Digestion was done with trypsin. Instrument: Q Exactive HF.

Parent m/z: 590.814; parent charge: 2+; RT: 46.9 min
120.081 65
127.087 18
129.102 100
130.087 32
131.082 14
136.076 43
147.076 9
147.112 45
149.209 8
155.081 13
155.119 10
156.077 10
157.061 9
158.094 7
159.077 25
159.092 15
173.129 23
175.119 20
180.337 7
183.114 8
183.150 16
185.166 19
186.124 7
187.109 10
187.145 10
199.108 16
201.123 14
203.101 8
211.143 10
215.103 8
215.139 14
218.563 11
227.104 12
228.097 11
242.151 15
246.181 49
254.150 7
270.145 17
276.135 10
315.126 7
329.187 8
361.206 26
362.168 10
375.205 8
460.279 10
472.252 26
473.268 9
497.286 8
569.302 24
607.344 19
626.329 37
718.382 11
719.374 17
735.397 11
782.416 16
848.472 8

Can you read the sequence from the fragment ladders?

The precursor sits at m/z 590.814 with charge 2+, so the neutral mass is 1179.613 Da.

y ladder from the C-terminus, baseline water + proton = 19.018:
y1 147.112: +128.094 = K
y2 246.181: +99.069 = V
y3 361.206: +115.025 = D
y4 460.279: +99.073 = V
y5 607.344: +147.065 = F
y6 735.397: +128.053 = Q
y7 848.472: +113.075 = L/I
Final y -> MH+: 332.15 = a gap of unknown composition

From these steps alone: <gap 332.15>LQFVDVK. L = Leu or Ile.

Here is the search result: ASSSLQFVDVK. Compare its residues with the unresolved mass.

ASSS accounts for the 332.15 gap (calc. 332.133).
Its calculated mass is 1179.614 Da, and the precursor gives 1179.613.

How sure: 0.99
Peak identities: Imm-F = 120.08; y1-H2O = 129.10; y1-NH3 = 130.09; a2 = 131.08; y1 = 147.11; b2 = 159.08; b3-H2O = 228.10; y2 = 246.18; b4-H2O = 315.13; y3 = 361.21; internal FVD = 362.17; internal QFV = 375.21; y4 = 460.28; y5 = 607.34; y6-NH3 = 718.38; y6 = 735.40; y7 = 848.47